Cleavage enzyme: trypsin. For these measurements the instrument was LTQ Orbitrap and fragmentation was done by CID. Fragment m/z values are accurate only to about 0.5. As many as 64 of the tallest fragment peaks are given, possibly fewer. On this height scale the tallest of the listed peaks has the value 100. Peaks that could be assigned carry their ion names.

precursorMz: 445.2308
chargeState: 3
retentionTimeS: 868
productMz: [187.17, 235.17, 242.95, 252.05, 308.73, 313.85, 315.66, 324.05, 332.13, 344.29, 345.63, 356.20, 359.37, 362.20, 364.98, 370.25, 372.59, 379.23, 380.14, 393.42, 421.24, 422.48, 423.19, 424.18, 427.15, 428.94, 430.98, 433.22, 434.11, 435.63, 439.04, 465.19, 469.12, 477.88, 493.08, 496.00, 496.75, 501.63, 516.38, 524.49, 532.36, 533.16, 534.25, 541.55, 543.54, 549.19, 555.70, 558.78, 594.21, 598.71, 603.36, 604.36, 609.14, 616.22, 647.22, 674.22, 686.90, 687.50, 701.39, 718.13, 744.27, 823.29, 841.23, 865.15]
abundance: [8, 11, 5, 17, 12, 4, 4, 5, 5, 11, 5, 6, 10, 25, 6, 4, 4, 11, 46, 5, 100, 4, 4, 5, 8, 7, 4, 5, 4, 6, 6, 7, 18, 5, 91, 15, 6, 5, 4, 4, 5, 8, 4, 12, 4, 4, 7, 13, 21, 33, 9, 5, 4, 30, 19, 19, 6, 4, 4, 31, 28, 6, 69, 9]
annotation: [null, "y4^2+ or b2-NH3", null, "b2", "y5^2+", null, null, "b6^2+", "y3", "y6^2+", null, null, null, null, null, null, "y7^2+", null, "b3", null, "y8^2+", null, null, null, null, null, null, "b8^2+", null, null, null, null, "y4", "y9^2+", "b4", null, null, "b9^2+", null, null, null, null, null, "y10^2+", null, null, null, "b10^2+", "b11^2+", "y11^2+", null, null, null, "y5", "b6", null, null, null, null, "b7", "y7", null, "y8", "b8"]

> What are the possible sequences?
HNQLPGAFHNAK
Estimated probability: 0.99

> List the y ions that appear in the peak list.
y3, y4, y5, y6, y7, y8, y9, y10 and y11.

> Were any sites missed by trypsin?
None.

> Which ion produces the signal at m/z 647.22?
Peak m/z 647.22 -> b6: the first 6 residues (HNQLPG), charge 1+.